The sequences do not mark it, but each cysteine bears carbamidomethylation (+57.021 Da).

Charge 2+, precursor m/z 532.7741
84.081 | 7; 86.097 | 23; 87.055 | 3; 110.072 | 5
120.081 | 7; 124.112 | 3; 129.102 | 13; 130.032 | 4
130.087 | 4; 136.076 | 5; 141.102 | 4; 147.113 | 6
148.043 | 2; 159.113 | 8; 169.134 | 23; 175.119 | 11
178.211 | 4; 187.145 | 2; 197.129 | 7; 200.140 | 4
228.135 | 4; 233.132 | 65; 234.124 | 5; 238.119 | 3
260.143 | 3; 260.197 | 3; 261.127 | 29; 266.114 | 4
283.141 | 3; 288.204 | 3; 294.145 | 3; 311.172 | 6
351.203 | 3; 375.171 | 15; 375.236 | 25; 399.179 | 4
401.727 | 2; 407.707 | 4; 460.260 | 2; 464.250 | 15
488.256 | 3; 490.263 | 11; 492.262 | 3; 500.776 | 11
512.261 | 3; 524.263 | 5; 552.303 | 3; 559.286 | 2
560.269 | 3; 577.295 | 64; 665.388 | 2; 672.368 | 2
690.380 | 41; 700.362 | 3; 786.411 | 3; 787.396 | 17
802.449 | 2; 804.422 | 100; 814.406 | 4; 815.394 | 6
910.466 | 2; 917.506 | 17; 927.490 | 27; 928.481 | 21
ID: M[Oxidation]LNISDSLR (confidence 0.99)
Modified residues: oxidation on M1; Matched intensity: 68%; Bonds covered: 8 of 8
Peak assignments: immonium L/I 86.097, immonium N 87.055, y1 175.119, b2-CH4SO 197.129, LN-CO internal 200.140, LN internal 228.135, a2 233.132, b2 261.127, y2 288.204, b3-CH4SO 311.172, b3 375.171, y3 375.236, a4 460.260, b4 488.256, y4 490.263, precursor-CH4SO++ 500.776, precursor-NH3++ 524.263, y5-H2O 559.286, y5-NH3 560.269, y5 577.295, y6-H2O 672.368, y6 690.380, y7-H2O 786.411, y7-NH3 787.396, y7 804.422, y8 917.506

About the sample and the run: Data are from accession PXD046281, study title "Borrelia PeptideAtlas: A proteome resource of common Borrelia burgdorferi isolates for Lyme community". Organism: Borreliella burgdorferi. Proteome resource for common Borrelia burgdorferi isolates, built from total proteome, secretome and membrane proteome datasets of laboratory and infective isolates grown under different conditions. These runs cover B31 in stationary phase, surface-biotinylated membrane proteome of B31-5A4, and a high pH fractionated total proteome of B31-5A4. Experimental condition: run type: fraction series; strain: B31-5A4; extract: total proteome, high pH reversed-phase fractionation; fraction: fraction 3.